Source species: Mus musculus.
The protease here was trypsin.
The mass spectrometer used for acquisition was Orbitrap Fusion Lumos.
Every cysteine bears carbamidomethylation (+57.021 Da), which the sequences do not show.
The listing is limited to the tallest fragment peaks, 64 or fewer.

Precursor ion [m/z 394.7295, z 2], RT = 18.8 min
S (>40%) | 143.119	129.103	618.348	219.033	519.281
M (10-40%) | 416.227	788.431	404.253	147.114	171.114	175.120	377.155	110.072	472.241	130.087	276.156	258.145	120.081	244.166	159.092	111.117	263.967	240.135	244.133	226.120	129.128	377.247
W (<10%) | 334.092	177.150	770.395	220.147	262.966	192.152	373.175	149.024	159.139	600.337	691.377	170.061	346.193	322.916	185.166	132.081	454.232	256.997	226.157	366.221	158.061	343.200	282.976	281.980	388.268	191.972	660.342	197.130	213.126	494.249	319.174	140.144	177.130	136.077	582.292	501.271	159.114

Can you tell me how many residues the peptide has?
The peptide is 7 residues long.

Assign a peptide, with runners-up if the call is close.
GLVDKEK
P(correct): 99%
Alternatives: none

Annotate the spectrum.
{"143.119": "a2", "129.103": "y1-H2O", "618.348": "y5", "519.281": "y4", "404.253": "y3", "147.114": "y1", "171.114": "b2", "472.241": "internal VDKE", "130.087": "y1-NH3", "276.156": "y2", "258.145": "y2-H2O", "373.175": "internal DKE", "600.337": "y5-H2O", "366.221": "y6(2+)", "343.200": "internal VDK", "501.271": "y4-H2O"}

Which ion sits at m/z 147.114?
Identity of m/z 147.114: y1 - the last residue (K), charge 1+.